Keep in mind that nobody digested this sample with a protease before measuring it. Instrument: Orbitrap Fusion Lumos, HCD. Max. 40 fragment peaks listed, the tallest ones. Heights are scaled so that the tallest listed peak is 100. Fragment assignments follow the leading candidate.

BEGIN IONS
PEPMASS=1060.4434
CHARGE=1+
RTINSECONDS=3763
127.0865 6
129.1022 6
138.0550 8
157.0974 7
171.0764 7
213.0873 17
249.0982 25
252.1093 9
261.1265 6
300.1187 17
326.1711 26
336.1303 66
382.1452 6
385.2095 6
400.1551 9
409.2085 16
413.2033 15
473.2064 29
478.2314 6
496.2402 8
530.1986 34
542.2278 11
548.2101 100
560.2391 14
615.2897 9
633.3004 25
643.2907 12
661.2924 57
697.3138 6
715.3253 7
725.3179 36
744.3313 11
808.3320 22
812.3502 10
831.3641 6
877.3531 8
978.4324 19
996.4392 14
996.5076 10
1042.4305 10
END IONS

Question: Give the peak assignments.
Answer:
  400.1551 y3 +M(ox)SF
  725.3179 y6 +PDL
  812.3502 y7 +S
  249.0982 b2 +(pyro)-QH
  336.1303 b3 +S
  548.2101 b5 +PD
  661.2924 b6 +L
  808.3320 b7 +M(ox)
  382.1452 y3-H2O
  530.1986 b5-H2O
  744.3313 b7-CH4SO
  831.3641 b8-CH4SO
  877.3531 b8-H2O
  633.3004 a6
  996.4392 p-CH4SO
  1042.4305 p-H2O
  213.0873 internal PD
  261.1265 internal LM(ox)
  300.1187 internal SPD
  326.1711 internal PDL
  413.2033 internal SPDL
  473.2064 internal PDLM(ox)
  560.2391 internal PDLM(ox)S

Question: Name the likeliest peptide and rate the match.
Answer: {"(pyro)-QHSPDLM(ox)SF": "confident"}